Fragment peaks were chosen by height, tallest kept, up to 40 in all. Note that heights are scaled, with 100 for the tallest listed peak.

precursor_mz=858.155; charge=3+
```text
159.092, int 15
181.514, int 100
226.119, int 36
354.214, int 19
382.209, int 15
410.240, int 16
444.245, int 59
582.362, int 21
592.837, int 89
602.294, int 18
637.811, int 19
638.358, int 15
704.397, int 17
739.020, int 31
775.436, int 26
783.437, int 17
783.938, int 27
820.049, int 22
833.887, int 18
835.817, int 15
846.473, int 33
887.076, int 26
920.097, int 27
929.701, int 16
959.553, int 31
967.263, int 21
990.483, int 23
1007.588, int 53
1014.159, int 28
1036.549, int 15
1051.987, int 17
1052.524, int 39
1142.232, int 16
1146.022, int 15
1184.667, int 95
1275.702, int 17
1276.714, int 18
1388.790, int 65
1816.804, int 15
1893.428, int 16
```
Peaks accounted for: y11 at 1184.67, y11^2+ at 592.84, b17 at 1388.79, y4 at 444.25, b12 at 1007.59, internal-PQ at 226.12, y8 at 846.47, y9 at 959.55, y16^2+ isotope at 783.94, y7 at 775.44, b7 at 582.36, b16 isotope at 1276.71, y6 at 704.40, y16^2+ at 783.44, b16 at 1275.70, internal-PQLA at 410.24, internal-PGGGL at 382.21
Suggested sequence: GIGGLALSPVAAPGGGLPQLAAFLPEAK
Match confidence: 90%
PTMs: none; Elemental formula: C119H194N30O33; Theoretical neutral mass: 2571.4425 Da; Intensity explained: 54%; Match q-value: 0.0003; Source protein: Eukaryotic translation initiation factor 2A (CHLRE_08g375900v5, A0A2K3DHP9); Location: 162-189; Observed mass: 2571.443 Da; Order taken from the database: G1-L7, S8-A12, P13-G16, P18-Q19, F23-L24, P25-K28

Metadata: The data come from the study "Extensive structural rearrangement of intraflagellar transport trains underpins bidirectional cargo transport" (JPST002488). The sample was obtained from Chlamydomonas reinhardtii. Recorded for this sample: strain: CC-4422 (dhc1b-3, mt+); genotype: dhc1b-3 temperature-sensitive dynein-2 heavy chain mutant; material: cilia; treatment: 34 °C for 10 hours, in situ DSSO cross-linking; medium: Tris-acetate-phosphate (TAP); extract: DSSO cross-linked peptides, size exclusion chromatography fraction; fraction: SEC B2. Digestion was done with trypsin. MS/MS acquired on Orbitrap Eclipse.